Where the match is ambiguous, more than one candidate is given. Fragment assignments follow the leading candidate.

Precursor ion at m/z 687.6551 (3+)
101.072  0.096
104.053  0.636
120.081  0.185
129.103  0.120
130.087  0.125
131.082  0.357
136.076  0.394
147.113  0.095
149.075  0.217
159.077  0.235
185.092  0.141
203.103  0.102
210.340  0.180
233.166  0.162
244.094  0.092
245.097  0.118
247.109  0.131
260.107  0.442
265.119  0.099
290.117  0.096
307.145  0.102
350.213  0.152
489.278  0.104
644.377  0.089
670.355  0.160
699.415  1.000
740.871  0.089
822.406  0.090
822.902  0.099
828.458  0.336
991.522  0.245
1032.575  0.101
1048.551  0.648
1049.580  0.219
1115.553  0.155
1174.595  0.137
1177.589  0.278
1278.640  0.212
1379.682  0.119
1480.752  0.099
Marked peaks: {"imm. Q": 101.07, "imm. M": 104.05, "y1-H2O": 129.10, "y1-NH3": 130.09, "a2": 131.08, "imm. Y": 136.08, "y1": 147.11, "b2": 159.08, "internal TT-H2O": 185.09, "internal TT": 203.10, "internal YT-H2O": 247.11, "internal MQ": 260.11, "internal YT": 265.12, "b3": 290.12, "y5++": 350.21, "y3": 489.28, "y5": 699.42, "y12++": 740.87, "y13++": 822.41, "y13++ isotope": 822.90, "y6": 828.46, "y7": 991.52, "y8": 1048.55, "y9": 1177.59, "y10": 1278.64, "y11": 1379.68, "y12": 1480.75}
Interpretation: SAMQYTTTEGYEPLRE[+57.0215]K
Conf.: favoured

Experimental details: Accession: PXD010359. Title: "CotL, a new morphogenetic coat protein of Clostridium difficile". Organism(s): Clostridioides difficile 630. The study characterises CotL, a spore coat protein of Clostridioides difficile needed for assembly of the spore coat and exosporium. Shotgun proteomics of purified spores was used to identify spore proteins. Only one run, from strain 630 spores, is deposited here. Protein digestion was performed with trypsin. The spectra come from Q Exactive HF, and fragmentation was by HCD.